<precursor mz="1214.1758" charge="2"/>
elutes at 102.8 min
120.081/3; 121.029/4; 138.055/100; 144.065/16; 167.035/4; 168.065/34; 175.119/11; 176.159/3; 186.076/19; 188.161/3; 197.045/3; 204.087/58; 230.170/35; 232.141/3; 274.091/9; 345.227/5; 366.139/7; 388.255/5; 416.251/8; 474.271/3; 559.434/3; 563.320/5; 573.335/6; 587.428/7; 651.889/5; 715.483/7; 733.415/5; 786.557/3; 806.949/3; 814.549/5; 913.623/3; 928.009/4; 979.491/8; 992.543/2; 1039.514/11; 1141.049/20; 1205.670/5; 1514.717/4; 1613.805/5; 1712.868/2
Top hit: (tmt)-K(tmt)QVVSGMNYFLEVEIGR (confidence 99%)
Modified residues: a TMT 6/10/11-plex tag on the N-terminus and a TMT 6/10/11-plex tag on K1; Theoretical neutral mass: 2426.3397 Da; Precursor error: -1.1 ppm; Cleavages seen: 12 of 16; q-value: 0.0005
Assigned peaks:
- imm. F, 120.081
- y1, 175.119
- cleaved tag, 230.170
- y2, 232.141
- y3, 345.227
- y4, 474.271
- a1, 559.434
- y5, 573.335
- b1, 587.428
- b8^2, 651.889
- b2, 715.483
- b9^2, 733.415
- a3, 786.557
- b10^2, 806.949
- b3, 814.549
- b4, 913.623
- b12^2, 928.009
- precursor-17^2, 1205.670
- y13, 1514.717
- y14, 1613.805
- y15, 1712.868

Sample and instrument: The specimen is from Canis lupus familiaris. The sample: material: cerebrospinal fluid. The enzyme used for digestion was trypsin. MS/MS acquired on Q Exactive Plus.